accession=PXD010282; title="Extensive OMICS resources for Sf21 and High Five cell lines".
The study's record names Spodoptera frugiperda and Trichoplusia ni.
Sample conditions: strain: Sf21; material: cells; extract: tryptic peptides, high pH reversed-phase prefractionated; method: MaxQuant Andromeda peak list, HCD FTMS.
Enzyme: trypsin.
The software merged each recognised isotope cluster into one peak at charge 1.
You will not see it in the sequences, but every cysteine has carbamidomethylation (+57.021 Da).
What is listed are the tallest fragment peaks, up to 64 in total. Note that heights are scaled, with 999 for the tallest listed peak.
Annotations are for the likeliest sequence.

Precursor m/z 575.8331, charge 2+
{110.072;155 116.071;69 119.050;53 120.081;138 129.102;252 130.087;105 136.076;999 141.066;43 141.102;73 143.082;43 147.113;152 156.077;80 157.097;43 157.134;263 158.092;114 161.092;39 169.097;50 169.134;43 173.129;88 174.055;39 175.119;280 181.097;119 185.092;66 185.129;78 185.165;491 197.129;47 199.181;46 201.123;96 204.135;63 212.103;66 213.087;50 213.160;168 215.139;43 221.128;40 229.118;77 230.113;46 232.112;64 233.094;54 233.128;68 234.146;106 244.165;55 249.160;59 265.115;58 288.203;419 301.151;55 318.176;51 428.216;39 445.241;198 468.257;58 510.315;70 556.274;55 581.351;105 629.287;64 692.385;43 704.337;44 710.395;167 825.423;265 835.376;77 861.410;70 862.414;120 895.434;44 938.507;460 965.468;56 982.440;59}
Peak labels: 110.072 immonium H; 158.092 y1-NH3; 175.119 y1; 185.165 a2; 213.160 b2; 510.315 y4; 581.351 y5; 692.385 y6-H2O; 710.395 y6; 825.423 y7; 938.507 y8
Putative IDs: {"VILDEAHVVR": "very strong, 99%"}
Calculated monoisotopic mass: 1149.6506 Da | Precursor mass error: +0.9 ppm | Explained intensity: 31% | Cleavages seen: 6 of 9 | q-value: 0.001